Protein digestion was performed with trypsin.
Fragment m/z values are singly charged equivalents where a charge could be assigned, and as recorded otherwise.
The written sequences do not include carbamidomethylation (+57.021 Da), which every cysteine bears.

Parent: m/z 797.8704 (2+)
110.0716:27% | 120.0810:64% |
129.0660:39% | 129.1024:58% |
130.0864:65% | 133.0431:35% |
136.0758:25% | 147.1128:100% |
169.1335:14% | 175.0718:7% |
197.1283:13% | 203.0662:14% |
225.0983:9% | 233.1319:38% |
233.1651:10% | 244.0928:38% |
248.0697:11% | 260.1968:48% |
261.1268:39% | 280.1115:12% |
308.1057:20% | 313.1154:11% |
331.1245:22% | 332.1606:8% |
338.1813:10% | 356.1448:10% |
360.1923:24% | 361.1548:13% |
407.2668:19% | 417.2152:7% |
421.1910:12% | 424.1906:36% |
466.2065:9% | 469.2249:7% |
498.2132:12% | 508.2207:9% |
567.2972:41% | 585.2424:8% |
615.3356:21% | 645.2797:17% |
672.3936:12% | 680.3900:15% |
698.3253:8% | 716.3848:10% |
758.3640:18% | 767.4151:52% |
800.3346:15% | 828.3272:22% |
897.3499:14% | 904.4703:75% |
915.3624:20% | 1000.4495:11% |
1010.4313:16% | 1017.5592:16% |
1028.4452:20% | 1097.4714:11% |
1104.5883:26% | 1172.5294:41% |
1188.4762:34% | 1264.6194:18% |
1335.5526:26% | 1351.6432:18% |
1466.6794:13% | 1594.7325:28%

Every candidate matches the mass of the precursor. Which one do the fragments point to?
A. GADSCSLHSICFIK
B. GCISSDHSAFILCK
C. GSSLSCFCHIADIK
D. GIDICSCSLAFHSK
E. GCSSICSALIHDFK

A - GADSCSLHSICFIK. b and y ions with a match: 19 for A, 4 for B, 3 for C, 1 for D and 1 for E.

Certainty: 0.99
Peak identities:
  110.0716 imm(H)
  120.0810 imm(F)
  129.0660 b2
  129.1024 y1-H2O
  130.0864 y1-NH3
  133.0431 imm(C(cam))
  147.1128 y1
  175.0718 internal DS-CO
  203.0662 internal DS
  225.0983 internal HS
  244.0928 b3
  248.0697 internal SC
  260.1968 y2
  280.1115 internal CF-CO
  308.1057 internal CF
  313.1154 b4-H2O
  331.1245 b4
  338.1813 internal SLH
  361.1548 internal CSL
  407.2668 y3
  421.1910 internal ICF
  498.2132 internal CSLH
  508.2207 internal SICF
  567.2972 y4
  767.4151 y6
  800.3346 a8
  828.3272 b8
  897.3499 b9-H2O
  904.4703 y7
  915.3624 b9
  1000.4495 a10
  1010.4313 b10-H2O
  1017.5592 y8
  1028.4452 b10
  1104.5883 y9
  1188.4762 b11
  1264.6194 y10
  1335.5526 b12
  1351.6432 y11
  1466.6794 y12
  1594.7325 parent